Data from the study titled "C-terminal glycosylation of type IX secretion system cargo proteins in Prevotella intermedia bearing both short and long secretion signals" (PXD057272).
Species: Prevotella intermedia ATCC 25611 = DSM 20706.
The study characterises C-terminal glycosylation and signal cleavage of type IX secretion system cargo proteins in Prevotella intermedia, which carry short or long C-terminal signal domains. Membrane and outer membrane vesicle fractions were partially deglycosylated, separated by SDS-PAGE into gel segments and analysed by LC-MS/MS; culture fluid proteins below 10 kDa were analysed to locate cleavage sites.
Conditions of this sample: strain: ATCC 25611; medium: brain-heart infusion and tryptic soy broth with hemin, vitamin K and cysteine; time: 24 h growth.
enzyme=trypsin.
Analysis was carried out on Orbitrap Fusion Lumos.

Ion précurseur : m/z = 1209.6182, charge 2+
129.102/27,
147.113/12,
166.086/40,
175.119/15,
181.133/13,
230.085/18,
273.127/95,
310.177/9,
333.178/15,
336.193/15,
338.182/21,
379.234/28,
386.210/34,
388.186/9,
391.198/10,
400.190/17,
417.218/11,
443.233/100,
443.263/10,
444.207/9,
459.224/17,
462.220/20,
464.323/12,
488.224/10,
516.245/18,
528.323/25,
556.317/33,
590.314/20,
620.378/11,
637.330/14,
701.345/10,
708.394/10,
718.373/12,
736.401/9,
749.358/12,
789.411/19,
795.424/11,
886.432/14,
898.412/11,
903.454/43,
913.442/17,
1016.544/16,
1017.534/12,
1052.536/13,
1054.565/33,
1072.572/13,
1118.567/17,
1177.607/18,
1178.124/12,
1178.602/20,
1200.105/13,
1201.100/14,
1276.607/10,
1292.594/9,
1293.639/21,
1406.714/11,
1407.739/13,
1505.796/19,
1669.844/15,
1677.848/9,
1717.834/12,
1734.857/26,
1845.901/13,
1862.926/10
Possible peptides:
1. (+42.01)-VMLGIQGGDVLNYINAQKEEGK [90%]
PTMs: acetylation on the N-terminus | Calculated monoisotopic mass: 2417.2261 Da | Precursor mass error: -1.7 ppm | Backbone bonds with an ion: 17 of 21 | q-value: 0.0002 | Precursor neutral mass: 2417.222 Da | Residues whose order the peaks leave open: V1-M2, G8-D9, N12-Y13, E20-G21
Interpreted peaks: y1-18 129.102, y1 147.113, b2 273.127, y3 333.178, b3 386.210, int. LNY 391.198, b4 443.233, y4-18 444.207, y4 462.220, a5 528.323, b5 556.317, y5 590.314, y6-17 701.345, y6 718.373, y7 789.411, y8-17 886.432, y8 903.454, b9 913.442, y9 1016.544, prec-17^2+ 1201.100, y11-17 1276.607, y11 1293.639, y12 1406.714, y13 1505.796, y15 1677.848, y16-17 1717.834, y16 1734.857, y17-17 1845.901, y17 1862.926